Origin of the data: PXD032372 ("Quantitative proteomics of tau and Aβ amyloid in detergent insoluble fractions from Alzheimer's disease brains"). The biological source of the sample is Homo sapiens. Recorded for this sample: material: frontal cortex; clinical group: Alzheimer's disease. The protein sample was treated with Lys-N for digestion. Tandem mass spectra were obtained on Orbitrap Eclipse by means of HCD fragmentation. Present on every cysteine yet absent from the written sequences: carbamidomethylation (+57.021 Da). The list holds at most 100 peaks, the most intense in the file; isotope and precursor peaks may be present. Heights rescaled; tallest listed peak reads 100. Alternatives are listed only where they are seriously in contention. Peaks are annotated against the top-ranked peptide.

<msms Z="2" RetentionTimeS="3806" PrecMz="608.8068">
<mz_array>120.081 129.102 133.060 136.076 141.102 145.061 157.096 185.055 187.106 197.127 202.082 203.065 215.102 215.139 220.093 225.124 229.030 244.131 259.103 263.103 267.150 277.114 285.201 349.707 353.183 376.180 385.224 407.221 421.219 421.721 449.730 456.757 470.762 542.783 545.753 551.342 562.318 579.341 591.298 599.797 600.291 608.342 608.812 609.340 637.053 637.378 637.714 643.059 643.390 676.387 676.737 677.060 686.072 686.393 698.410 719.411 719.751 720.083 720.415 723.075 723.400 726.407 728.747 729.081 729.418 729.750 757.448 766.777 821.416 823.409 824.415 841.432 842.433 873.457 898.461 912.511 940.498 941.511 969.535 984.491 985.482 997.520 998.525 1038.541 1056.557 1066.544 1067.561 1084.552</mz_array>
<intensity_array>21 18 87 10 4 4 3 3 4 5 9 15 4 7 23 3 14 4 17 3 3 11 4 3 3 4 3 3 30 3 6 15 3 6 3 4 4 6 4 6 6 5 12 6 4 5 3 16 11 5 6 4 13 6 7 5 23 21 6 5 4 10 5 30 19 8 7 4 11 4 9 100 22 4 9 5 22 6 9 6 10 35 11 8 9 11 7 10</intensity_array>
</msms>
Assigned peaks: b6 841.432; y1 133.060; b8 997.520; b6^2 421.219; y2 220.093; b6 13C 842.433; b7 940.498; Imm-F 120.081; internal VG-CO 129.102; y3-H2O 259.103; y2-NH3 203.065; b9-H2O 1066.544; y3 277.114; b8 13C 998.525; b9 1084.552; b5 726.407; a9 1056.557; y2-H2O 202.082; b6-NH3 824.415; a5 698.410; b9^2 542.783; prec-H2O^2 599.797; prec-NH3^2 600.291; b4 579.341; a7 912.511; a4 551.342; b2 285.201; b4-NH3 562.318; internal DV 215.102; internal GS 145.061; internal DV-CO 187.106; y4 376.180; internal VG 157.096; b6^2 13C 421.721; internal FD 263.103
Putative peptide: KRFFFDVGSN - secure
Elemental formula: C57H81N15O15 | Calculated monoisotopic mass: 1215.6037 Da | Precursor mass error: -3.8 ppm | Share of listed intensity explained: 57% | Bond coverage: 7 of 9 | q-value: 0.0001 | Protein's organism: Homo sapiens | Precursor neutral mass: 1215.599 Da | Residues the ladder does not order: K1-R2